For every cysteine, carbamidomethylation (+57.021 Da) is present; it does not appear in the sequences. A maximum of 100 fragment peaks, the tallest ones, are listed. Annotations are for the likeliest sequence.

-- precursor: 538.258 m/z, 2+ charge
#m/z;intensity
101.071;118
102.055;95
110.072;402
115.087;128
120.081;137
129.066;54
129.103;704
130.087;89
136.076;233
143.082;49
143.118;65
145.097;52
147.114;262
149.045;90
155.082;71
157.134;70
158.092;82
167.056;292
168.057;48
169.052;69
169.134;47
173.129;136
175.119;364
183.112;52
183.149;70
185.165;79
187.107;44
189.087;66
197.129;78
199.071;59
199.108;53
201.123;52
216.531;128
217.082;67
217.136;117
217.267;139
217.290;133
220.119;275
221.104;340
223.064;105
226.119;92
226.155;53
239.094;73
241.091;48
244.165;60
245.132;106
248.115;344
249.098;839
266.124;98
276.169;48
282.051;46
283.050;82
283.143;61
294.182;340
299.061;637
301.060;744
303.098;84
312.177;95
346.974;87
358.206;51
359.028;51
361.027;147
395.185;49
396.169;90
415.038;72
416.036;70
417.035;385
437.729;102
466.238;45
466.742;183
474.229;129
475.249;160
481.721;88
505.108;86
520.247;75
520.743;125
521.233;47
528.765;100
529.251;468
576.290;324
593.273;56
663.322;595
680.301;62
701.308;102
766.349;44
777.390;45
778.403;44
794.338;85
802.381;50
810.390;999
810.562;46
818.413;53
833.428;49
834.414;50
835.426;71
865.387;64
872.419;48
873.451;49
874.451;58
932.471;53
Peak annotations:
175.119: y1
576.290: y5
663.322: y6
810.390: y7
474.229: y8²⁺
266.124: b2
158.092: y1-NH3
248.115: b2-H2O
249.098: b2-NH3
395.185: b3-H2O
396.169: b3-NH3
101.071: a1
529.251: parent-H2O²⁺
110.072: H immonium
120.081: F immonium
Putative peptide: QHFSTGGWR
Confidence in the match: near certain
Next best: none found
Modifications: none | Chemical formula: C48H66N16O13 | Bond coverage: 5 of 8 | Protein: (E3-independent) E2 ubiquitin-conjugating enzyme (UBE2O, Q9C0C9) | Position in protein: 1129-1137 | Neutral mass: 1074.501 Da | Residues the ladder does not order: T5-W8

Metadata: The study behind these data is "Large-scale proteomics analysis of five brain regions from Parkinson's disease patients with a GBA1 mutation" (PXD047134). organism=Homo sapiens. The sample: material: brain tissue; clinical group: idiopathic Parkinson's disease. The digestion used trypsin. Instrument: Q Exactive HF, HCD.